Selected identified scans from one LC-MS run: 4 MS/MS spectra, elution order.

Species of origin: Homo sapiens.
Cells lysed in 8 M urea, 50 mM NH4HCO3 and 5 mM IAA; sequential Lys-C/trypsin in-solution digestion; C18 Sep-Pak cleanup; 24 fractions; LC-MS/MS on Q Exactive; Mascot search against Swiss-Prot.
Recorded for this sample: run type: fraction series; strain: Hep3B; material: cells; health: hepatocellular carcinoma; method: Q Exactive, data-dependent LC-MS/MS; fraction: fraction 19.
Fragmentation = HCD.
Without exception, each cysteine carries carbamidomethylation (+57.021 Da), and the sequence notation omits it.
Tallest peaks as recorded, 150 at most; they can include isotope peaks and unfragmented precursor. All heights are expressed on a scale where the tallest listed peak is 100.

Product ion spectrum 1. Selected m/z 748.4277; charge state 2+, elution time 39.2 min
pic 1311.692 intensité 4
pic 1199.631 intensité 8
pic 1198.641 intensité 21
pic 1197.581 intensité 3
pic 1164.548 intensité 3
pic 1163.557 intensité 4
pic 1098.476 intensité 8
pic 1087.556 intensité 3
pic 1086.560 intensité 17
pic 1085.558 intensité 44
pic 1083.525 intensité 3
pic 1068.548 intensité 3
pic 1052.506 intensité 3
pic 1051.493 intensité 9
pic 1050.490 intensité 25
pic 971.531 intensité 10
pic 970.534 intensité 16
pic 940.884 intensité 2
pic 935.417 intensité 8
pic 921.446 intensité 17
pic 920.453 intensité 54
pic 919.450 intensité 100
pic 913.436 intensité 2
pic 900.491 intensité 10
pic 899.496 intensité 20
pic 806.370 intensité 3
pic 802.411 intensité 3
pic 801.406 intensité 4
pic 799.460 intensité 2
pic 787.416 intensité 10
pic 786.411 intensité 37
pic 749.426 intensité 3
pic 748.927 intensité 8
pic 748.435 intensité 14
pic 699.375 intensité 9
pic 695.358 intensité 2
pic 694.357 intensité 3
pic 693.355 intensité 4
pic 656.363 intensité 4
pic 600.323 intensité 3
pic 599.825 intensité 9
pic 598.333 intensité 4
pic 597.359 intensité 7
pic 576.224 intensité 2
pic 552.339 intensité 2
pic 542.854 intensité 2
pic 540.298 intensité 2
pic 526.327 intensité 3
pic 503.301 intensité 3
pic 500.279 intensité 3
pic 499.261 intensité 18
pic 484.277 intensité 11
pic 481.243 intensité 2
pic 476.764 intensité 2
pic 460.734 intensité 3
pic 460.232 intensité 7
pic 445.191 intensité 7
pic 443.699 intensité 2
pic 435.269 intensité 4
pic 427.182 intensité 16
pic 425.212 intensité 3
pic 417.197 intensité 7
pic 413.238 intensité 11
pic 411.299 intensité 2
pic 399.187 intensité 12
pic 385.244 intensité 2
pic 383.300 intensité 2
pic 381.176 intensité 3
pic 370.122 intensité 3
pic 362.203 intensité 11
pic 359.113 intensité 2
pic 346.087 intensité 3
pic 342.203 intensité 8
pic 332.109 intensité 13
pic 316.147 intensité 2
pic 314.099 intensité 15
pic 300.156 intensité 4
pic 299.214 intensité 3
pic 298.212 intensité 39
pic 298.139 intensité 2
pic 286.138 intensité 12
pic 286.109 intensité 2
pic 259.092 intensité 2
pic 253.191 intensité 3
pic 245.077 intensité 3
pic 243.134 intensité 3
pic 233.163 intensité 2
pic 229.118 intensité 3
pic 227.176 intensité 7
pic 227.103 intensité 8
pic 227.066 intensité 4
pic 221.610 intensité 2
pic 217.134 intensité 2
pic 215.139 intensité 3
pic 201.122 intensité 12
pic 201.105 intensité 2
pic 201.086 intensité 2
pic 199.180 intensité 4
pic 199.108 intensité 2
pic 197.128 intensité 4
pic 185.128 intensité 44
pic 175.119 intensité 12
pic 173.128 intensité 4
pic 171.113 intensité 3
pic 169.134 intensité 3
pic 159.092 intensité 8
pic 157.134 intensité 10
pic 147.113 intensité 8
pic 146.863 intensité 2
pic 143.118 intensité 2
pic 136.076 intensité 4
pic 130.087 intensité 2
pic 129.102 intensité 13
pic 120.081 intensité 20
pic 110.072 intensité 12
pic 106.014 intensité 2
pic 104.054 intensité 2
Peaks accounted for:
y1 147.113
y3 362.203
y4 499.261
y5 598.333
y6 699.375
y7 786.411
y8 899.496
y9 970.534
y10 1085.558
y11 1198.641
y11++ 599.825
y12++ 656.363
b2 185.128
b3 298.212
b4 411.299
b5 526.327
b6 597.359
y1-H2O 129.102
y1-NH3 130.087
y9-H2O++ 476.764
a2 157.134
a4 383.300
internal LS-CO 173.128
internal LL-CO 199.180
internal LS 201.122
internal LL 227.176
internal LD 229.118
internal LDA 300.156
internal LLD 342.203
internal ALLD 413.238
internal STVH 425.212
immonium H 110.072
b3 iso1 299.214
y11++ iso1 600.323
y7 iso1 787.416
y8 iso1 900.491
y9 iso1 971.531
y10 iso1 1086.560
y10 iso2 1087.556
ID: LALLDALSTVHSQK
Match confidence: very high
Mods: none; From protein: Ribosome biogenesis protein BMS1 homolog (BMS1, Q14692); Precursor neutral mass: 1494.841 Da

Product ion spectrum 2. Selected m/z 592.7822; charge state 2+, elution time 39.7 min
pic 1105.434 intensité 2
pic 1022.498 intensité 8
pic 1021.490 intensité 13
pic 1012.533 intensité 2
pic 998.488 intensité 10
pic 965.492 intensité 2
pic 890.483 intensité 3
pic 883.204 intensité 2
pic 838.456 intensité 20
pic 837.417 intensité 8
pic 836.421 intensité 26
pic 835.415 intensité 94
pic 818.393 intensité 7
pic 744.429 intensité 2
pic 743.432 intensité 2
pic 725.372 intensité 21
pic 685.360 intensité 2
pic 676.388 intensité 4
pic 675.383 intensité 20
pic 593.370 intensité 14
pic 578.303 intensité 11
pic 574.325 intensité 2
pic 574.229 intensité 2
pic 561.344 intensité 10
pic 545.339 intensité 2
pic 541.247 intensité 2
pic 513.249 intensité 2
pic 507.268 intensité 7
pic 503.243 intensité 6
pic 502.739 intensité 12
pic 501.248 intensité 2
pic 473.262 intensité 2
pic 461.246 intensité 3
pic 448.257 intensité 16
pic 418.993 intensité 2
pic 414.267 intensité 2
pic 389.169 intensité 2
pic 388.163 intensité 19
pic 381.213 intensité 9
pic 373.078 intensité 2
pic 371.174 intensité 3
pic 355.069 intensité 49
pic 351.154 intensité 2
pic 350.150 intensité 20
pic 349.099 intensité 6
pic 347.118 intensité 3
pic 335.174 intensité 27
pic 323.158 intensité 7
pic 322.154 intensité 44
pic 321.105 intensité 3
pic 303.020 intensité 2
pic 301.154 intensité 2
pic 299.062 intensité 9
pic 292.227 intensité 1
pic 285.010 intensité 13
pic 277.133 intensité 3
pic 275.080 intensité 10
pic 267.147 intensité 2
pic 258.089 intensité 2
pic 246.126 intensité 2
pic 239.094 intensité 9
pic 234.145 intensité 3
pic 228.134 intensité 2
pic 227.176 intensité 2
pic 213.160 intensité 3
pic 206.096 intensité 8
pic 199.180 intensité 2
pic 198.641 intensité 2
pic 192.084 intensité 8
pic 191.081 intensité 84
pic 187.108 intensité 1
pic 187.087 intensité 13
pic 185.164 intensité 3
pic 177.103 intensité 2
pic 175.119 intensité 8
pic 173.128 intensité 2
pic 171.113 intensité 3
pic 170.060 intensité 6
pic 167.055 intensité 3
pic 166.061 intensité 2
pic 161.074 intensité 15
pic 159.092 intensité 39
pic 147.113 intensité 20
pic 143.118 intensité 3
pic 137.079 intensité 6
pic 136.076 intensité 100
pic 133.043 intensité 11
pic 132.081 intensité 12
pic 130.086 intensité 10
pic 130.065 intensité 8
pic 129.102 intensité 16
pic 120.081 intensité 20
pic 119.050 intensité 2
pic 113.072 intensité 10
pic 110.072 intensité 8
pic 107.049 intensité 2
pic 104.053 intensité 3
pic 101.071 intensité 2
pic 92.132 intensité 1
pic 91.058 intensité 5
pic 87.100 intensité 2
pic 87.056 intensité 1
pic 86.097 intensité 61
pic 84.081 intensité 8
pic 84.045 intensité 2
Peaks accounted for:
y1 147.113
y3 335.174
y4 448.257
y5 561.344
y6 675.383
y7 835.415
y8 1021.490
b2 350.150
y1-H2O 129.102
y1-NH3 130.086
y7-NH3 818.393
y8-NH3++ 502.739
a2 322.154
internal LG-CO 143.118
internal LG 171.113
internal LL-CO 199.180
internal LL 227.176
internal NL 228.134
internal CN 275.080
internal WC 347.118
internal CNL 388.163
internal CNLL 501.248
immonium K-NH3 84.081
immonium L/I 86.097
immonium N 87.056
immonium M 104.053
immonium C(cam) 133.043
immonium Y 136.076
immonium W 159.092
immonium L/I iso1 87.100
immonium Y iso1 137.079
a2 iso1 323.158
b2 iso1 351.154
internal CNL iso1 389.169
y8-NH3++ iso1 503.243
y6 iso1 676.388
y7 iso1 836.421
y7 iso2 837.417
y8 iso1 1022.498
ID: YWCNLLGMK
Match confidence: very high
Mods: only the fixed ones; From protein: Glyoxalase domain-containing protein 4 (GLOD4, Q9HC38); Precursor neutral mass: 1183.550 Da

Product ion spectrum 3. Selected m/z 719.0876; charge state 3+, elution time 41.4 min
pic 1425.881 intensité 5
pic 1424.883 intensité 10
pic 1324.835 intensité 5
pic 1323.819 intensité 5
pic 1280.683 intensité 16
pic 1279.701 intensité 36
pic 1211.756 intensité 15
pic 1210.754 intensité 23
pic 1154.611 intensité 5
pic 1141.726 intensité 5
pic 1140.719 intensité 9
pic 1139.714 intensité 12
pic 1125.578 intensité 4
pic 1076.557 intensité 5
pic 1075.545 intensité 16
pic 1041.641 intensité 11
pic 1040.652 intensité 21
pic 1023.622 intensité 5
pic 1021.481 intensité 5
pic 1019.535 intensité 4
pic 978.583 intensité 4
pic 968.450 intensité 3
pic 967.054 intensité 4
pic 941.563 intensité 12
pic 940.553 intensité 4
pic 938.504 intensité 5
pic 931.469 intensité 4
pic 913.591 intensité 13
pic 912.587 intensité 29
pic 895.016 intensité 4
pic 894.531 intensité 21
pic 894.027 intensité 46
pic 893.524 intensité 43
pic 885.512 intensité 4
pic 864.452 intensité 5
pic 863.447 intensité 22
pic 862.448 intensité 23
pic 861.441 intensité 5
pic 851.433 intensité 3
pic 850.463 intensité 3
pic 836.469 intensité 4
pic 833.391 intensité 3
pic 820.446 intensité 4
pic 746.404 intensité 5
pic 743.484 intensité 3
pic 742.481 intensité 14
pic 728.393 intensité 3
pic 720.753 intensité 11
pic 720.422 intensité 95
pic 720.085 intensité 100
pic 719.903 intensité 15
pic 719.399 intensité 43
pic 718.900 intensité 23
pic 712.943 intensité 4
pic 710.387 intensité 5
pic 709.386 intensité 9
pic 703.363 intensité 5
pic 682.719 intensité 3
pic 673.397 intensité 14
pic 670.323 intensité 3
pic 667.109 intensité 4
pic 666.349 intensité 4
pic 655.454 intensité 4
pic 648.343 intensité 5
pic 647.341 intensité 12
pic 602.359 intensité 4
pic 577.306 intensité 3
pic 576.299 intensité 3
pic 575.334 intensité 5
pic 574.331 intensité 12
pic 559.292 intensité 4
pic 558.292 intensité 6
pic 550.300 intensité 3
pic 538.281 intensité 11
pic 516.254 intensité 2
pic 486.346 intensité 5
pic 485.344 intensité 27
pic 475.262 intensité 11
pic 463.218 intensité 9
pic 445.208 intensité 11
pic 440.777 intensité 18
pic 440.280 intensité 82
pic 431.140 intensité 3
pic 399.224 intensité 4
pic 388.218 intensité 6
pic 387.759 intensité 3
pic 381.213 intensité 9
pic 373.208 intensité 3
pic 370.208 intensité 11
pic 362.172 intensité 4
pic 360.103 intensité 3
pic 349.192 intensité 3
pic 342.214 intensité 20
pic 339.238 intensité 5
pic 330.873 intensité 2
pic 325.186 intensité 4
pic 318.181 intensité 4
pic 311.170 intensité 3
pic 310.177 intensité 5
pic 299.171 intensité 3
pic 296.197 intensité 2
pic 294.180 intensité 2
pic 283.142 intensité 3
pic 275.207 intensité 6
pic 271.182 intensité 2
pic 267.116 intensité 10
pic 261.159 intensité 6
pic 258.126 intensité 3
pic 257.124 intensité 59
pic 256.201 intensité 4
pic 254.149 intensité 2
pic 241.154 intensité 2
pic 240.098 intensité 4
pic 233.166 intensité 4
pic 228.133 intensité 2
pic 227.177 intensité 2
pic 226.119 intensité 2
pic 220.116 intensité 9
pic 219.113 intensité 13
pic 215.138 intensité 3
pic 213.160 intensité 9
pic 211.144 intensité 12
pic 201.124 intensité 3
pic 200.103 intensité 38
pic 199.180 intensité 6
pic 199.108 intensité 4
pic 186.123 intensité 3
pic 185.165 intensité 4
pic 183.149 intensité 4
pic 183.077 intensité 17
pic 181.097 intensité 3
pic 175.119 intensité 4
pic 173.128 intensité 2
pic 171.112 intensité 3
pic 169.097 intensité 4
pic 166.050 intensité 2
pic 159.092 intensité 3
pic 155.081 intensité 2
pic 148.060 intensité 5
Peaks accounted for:
y2 275.207
y4 485.344
y6 655.454
y7 742.481
y9 912.587
y10 1040.652
y11 1139.714
y12 1210.754
y14 1424.883
y14++ 712.943
y17++ 893.524
y19++ 978.583
b2 200.103
b3 257.124
b4 370.208
y10-NH3 1023.622
y18-NH3++ 941.563
b2-NH3 183.077
b3-NH3 240.098
b6-H2O 550.300
a4 342.214
internal QGL 299.171
internal PLK 339.238
internal PTY 362.172
internal PTYT 463.218
internal PTYTL 576.299
internal PTYTLA 647.341
b3 iso1 258.126
y4 iso1 486.346
internal PTYTLA iso1 648.343
y7 iso1 743.484
y17++ iso1 894.027
y17++ iso2 894.531
y9 iso1 913.591
y11 iso1 1140.719
y11 iso2 1141.726
y12 iso1 1211.756
y14 iso1 1425.881
ID: AQGLPTYTLAVQGISGLPLKK
Match confidence: very high
Mods: none; From protein: Pre-rRNA-processing protein TSR1 homolog (TSR1, Q2NL82); Precursor neutral mass: 2154.241 Da

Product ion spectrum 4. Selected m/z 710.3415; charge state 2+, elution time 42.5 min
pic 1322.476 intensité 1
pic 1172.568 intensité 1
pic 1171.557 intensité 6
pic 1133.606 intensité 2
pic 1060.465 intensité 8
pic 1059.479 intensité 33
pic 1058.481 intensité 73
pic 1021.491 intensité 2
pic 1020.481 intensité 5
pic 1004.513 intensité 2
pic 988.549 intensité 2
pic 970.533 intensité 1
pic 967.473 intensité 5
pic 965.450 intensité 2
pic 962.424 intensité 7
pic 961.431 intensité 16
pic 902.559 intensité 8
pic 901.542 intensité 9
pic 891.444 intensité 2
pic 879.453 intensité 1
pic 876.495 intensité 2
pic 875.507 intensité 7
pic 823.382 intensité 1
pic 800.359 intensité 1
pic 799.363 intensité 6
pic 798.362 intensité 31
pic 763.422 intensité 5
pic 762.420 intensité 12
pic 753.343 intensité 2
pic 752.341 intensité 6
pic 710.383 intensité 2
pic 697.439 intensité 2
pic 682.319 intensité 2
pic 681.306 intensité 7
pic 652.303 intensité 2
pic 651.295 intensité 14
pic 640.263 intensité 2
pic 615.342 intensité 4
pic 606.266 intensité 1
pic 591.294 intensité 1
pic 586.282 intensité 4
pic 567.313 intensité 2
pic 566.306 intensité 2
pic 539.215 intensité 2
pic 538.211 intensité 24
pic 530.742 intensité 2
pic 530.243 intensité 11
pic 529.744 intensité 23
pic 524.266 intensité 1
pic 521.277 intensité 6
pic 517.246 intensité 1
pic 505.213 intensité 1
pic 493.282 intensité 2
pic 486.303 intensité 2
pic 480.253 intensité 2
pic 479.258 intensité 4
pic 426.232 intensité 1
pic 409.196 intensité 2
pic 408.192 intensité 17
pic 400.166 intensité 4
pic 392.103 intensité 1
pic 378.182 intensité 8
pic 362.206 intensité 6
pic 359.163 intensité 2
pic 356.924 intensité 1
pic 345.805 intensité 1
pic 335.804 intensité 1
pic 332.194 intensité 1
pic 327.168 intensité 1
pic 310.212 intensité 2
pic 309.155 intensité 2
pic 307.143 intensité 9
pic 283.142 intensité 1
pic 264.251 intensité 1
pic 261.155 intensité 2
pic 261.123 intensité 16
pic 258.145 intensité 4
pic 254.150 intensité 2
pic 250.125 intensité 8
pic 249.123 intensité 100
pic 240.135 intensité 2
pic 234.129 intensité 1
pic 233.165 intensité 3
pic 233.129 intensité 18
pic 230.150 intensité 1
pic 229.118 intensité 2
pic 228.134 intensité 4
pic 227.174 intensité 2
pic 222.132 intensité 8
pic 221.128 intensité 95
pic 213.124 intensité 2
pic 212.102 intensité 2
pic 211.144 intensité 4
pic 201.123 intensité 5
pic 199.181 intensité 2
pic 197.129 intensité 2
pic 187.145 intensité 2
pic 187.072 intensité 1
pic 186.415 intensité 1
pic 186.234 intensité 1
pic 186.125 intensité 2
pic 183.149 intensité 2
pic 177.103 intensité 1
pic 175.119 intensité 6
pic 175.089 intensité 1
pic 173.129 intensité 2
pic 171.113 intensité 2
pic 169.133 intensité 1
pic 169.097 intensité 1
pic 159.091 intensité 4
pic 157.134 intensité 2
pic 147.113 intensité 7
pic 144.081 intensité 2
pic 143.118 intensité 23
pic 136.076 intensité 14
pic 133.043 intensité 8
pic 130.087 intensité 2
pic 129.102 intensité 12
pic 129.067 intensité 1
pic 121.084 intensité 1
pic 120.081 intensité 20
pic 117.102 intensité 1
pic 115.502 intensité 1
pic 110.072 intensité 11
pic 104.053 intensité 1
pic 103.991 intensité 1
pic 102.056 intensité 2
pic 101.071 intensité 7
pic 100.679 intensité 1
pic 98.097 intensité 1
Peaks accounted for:
y1 147.113
y2 307.143
y3 378.182
y4 538.211
y5 651.295
y6 798.362
y7 961.431
y8 1058.481
y8++ 529.744
y9 1171.557
y9++ 586.282
b2 249.123
b3 362.206
y1-H2O 129.102
y1-NH3 130.087
a2 221.128
internal IP-CO 183.149
internal IP 211.144
internal PY-CO 233.129
internal PY 261.123
internal CAC 392.103
internal PYF 408.192
internal FIPY 521.277
internal PYFIC 681.306
internal PYFICA 752.341
immonium F 120.081
immonium C(cam) 133.043
immonium Y 136.076
immonium F iso1 121.084
a2 iso1 222.132
b2 iso1 250.125
internal PYF iso1 409.196
y8++ iso1 530.243
y8++ iso2 530.742
y4 iso1 539.215
y5 iso1 652.303
internal PYFICA iso1 753.343
y6 iso1 799.363
y8 iso1 1059.479
y9 iso1 1172.568
ID: TFIPYFICACK
Match confidence: very high
Mods: only the fixed ones; From protein: Transcription elongation factor SPT6 (SUPT6H, Q7KZ85); Precursor neutral mass: 1418.668 Da